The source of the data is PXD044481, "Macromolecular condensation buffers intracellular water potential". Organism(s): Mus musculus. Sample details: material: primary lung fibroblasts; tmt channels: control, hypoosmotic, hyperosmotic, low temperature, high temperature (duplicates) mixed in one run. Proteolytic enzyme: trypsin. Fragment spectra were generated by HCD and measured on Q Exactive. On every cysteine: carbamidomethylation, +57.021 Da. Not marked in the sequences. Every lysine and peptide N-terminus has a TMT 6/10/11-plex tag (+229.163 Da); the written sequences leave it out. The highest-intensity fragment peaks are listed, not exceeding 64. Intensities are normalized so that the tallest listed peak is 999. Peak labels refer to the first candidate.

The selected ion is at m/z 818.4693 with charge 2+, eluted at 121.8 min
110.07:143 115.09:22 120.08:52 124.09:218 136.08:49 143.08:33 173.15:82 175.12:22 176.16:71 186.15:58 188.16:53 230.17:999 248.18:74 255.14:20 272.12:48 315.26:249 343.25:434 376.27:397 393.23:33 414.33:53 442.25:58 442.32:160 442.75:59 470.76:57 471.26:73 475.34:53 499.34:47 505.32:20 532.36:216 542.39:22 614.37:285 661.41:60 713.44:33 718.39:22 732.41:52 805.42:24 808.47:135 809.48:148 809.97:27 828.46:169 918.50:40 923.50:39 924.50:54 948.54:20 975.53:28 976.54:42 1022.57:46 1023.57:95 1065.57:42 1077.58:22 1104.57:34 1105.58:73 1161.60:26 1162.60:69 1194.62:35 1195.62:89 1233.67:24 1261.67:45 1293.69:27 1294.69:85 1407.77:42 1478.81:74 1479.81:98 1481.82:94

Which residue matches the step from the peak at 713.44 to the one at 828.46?
The spacing of 115.02 matches aspartate (D), whose residue mass is 115.03.

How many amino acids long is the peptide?
The peptide is 11 residues long.

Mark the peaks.
  120.08 F immonium
  230.17 tag ion
  272.12 internal-VGD
  315.26 a1
  343.25 b1
  376.27 y1
  414.33 a2
  442.32 b2
  475.34 y2
  499.34 b3
  532.36 y3
  614.37 b4
  661.41 y4
  713.44 b5
  808.47 y5
  828.46 b6
  923.50 y6
  975.53 b7
  1022.57 y7
  1104.57 b8
  1161.60 b9
  1194.62 y9
  1293.69 y10

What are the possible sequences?
LVGDVDFEGVK [0.99]

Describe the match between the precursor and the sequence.
Expected m/z 818.4715; deviation -2.7 ppm.

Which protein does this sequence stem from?
Bifunctional methylenetetrahydrofolate dehydrogenase/cyclohydrolase, mitochondrial (Mthfd2, P18155), residues 289 to 299.

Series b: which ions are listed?
b1, b2, b3, b4, b5, b6, b7, b8 and b9.